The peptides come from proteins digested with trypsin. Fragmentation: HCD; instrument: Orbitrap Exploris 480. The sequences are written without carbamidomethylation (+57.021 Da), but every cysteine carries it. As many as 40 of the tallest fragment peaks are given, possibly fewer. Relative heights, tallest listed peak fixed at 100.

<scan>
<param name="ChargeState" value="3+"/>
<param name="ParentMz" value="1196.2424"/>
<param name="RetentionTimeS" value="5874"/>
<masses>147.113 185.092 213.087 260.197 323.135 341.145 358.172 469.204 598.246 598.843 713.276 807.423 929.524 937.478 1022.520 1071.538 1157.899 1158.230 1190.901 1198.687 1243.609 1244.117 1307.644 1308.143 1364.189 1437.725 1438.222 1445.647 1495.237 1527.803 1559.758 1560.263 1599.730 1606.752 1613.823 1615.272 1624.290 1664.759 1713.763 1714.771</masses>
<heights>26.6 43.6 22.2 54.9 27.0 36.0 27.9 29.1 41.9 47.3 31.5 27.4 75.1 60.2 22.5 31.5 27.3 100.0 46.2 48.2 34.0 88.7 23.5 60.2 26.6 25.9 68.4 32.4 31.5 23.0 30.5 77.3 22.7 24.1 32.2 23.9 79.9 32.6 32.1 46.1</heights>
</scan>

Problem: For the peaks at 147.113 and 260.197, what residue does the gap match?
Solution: The observed gap, 113.084, agrees with the residue mass of leucine or isoleucine (L/I), 113.084.

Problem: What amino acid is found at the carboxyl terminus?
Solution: K = lysine.

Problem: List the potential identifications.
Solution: {"DPQQEDFLQGRMPGNPYSSNEPGIGPLMRDIK": "secure"}

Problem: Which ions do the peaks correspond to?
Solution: 1158.230 [y31^3 M+1], 1244.117 [y23^2 M+1], 1560.263 [y28^2 M+1], 929.524 [y8], 1438.222 [y26^2 M+1], 937.478 [y17^2], 1308.143 [y24^2 M+1], 260.197 [y2], 598.843 [y11^2], 1714.771 [b15 M+1], 185.092 [a2], 598.246 [b5], 341.145 [b3], 1243.609 [y23^2], 1445.647 [b12], 1613.823 [y15], 1713.763 [b15], 1495.237 [y27^2], 1071.538 [y20^2], 713.276 [b6], 1559.758 [y28^2], 469.204 [b4], 807.423 [y15^2], 1157.899 [y31^3], 323.135 [b3-H2O], 1364.189 [y25^2], 147.113 [y1], 1437.725 [y26^2], 1606.752 [b29^2], 1615.272 [y29-NH3^2], 1307.644 [y24^2], 1599.730 [b14], 213.087 [b2]